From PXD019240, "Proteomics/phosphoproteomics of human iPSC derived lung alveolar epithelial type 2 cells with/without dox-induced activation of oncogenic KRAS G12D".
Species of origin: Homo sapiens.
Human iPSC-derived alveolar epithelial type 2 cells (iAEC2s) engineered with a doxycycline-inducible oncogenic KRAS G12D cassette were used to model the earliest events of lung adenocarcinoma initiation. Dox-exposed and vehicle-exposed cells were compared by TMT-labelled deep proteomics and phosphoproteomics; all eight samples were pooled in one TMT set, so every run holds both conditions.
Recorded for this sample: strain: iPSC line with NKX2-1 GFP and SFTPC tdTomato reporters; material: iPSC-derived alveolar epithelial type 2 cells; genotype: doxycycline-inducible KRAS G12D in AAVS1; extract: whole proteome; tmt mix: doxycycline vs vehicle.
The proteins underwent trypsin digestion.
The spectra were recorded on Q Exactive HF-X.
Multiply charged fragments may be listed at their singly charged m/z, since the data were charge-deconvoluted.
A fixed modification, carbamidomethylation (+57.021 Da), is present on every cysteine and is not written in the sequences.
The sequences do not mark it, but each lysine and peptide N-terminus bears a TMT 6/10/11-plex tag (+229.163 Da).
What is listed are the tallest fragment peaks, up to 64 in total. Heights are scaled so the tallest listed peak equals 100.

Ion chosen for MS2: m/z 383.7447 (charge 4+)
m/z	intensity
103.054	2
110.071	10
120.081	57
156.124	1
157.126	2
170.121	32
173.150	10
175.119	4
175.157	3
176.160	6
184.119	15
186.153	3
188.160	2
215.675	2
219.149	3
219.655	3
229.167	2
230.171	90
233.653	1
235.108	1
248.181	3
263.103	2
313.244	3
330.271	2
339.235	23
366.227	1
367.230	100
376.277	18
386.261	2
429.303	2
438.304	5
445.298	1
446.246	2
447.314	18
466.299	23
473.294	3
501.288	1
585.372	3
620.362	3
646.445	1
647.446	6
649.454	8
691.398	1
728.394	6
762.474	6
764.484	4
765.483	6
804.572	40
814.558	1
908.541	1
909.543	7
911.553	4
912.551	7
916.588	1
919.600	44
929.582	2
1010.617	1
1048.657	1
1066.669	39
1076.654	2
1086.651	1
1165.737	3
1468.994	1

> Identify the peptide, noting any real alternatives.
HVFDKAK - 99%

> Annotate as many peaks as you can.
- 367.230: b1
- 230.171: whole tag
- 120.081: F immonium
- 919.600: y4
- 804.572: y3
- 1066.669: y5
- 339.235: a1
- 466.299: b2
- 447.314: y2
- 376.277: y1
- 184.119: b1^2
- 110.071: H immonium
- 728.394: b4
- 438.304: a2
- 585.372: a3
- 1165.737: y6
- 473.294: int(DK)
- 620.362: int(FDK)
- 429.303: y2-H2O
- 263.103: int(FD)
- 233.653: b2^2
- 235.108: int(FD-CO)
- 1048.657: y5-H2O
- 691.398: int(FDKA)
- 445.298: int(DK-CO)

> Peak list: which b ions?
b1, b2 and b4.

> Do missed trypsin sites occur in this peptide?
1, on the C-terminal side of K5.

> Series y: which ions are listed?
y1, y2, y3, y4, y5 and y6.

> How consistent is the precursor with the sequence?
Compared with the calculated m/z (383.7445), the error amounts to +0.4 ppm.